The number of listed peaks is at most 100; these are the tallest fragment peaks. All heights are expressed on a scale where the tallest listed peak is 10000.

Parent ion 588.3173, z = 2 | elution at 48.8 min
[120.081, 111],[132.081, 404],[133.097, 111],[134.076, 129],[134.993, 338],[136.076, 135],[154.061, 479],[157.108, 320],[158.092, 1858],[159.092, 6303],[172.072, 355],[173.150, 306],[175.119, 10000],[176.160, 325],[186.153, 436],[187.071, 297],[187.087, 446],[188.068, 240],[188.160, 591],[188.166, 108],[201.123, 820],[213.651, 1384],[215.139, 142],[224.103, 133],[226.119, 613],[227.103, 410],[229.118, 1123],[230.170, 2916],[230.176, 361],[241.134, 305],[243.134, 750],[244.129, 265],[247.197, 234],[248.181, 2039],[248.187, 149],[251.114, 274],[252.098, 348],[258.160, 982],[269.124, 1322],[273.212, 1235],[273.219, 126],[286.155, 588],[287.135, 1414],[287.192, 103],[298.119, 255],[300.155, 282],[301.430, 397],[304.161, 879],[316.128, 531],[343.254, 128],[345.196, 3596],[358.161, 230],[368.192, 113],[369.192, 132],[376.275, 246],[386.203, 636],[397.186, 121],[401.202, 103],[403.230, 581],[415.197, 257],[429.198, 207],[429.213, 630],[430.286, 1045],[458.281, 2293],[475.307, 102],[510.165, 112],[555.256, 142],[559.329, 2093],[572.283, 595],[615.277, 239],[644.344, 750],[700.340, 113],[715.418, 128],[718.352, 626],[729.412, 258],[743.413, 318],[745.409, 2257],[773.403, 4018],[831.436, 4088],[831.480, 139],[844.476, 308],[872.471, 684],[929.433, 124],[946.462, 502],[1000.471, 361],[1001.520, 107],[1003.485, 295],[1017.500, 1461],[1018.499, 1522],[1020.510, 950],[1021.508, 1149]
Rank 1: (tmt)-DLEWVER
Conf.: fairly confident
PTMs: a TMT 6/10/11-plex tag on the N-terminus; Chemical formula: C50[13C]4H83N12[15N]O16; Calculated mass: 1174.6185 Da; Bonds covered: 5 of 6; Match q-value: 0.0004; From protein: Probable rRNA-processing protein EBP2 (Ebna1bp2, Q9D903); Species: Mus musculus; Neutral mass: 1174.620 Da
Ions assigned: 175.12 = y1, 159.09 = W immonium, 831.44 = y6, 773.40 = b4, 345.20 = b1, 230.17 = whole tag, 458.28 = b2, 745.41 = a4, 559.33 = a3, 158.09 = y1-NH3, 287.14 = y2-NH3, 229.12 = int. VE, 430.29 = a2, 258.16 = int. WV-CO, 304.16 = y2, 201.12 = int. VE-CO, 243.13 = int. LE, 872.47 = b5, 386.20 = y3-NH3, 429.21 = int. LEW, 718.35 = y5, 572.28 = y4-NH3, 286.16 = int. WV, 403.23 = y3, 316.13 = int. EW, 157.11 = y1-H2O, 844.48 = a5, 415.20 = int. EWV, 298.12 = int. EW-H2O, 215.14 = int. LE-CO, 397.19 = int. EWV-H2O, 700.34 = y5-H2O, 1001.52 = b6

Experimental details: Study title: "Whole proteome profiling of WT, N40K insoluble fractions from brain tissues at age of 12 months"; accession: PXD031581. Organism: Mus musculus. The sample: run type: fraction series; material: hippocampus; time: 12 months of age; extract: RIPA-insoluble fraction (8 M urea, 2% SDS); tmt mix: wild type and N40K transgenic; fraction: 29. Protease for the digest: trypsin. Acquired on Q Exactive HF with HCD.